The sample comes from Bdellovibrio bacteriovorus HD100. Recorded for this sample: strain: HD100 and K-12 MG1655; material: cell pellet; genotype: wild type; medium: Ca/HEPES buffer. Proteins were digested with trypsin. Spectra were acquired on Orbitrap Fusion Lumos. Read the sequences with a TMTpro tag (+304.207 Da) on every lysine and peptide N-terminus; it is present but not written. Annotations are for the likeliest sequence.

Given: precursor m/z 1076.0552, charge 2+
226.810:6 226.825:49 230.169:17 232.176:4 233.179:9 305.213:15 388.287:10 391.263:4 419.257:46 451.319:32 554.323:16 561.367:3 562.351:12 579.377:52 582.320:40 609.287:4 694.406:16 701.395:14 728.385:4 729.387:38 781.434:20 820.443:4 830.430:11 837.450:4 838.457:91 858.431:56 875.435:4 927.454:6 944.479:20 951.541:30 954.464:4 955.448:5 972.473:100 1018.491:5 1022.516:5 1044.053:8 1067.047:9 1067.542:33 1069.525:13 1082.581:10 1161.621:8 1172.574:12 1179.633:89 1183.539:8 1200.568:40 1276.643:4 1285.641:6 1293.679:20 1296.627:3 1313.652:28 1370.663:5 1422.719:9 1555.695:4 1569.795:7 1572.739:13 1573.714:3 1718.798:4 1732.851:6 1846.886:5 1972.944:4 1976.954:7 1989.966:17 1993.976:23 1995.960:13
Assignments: 451.32 y1+, 579.38 y2+, 694.41 y3+, 781.43 y4+, 838.46 y5+, 951.54 y6+, 1082.58 y7+, 1179.63 y8+, 1293.68 y9+, 1422.72 y10+, 1569.80 y11+, 1732.85 y12+, 419.26 b1+, 582.32 b2+, 729.39 b3+, 858.43 b4+, 972.47 b5+, 1069.53 b6+, 1200.57 b7+, 1313.65 b8+, 1370.66 b9+, 1572.74 b11+, 561.37 y2-H2O+, 562.35 y2-NH3+, 820.44 y5-H2O+, 1161.62 y8-H2O+, 1276.64 y9-NH3+, 954.46 b5-H2O+, 955.45 b5-NH3+, 1183.54 b7-NH3+, 1296.63 b8-NH3+, 1555.70 b11-NH3+, 391.26 a1+, 554.32 a2+, 701.40 a3+, 830.43 a4+, 944.48 a5+, 1172.57 a7+, 1067.05 prec-H2O++, 1067.54 prec-NH3++, 305.21 whole tag
Possible sequences:
* NYFENPMIGSDQK	0.99
Modified residues: only the fixed ones | Molecular formula: C83[13C]14H149N19[15N]4O29S | Precursor mass error: -0.2 ppm | Explained intensity: 82% | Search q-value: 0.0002 | Source protein: ATP synthase subunit delta (atpH, Q6MGM4) | Location: 46-58 | Species: Bdellovibrio bacteriovorus | Neutral mass: 2150.096 Da | Order not fixed by the main ion series: none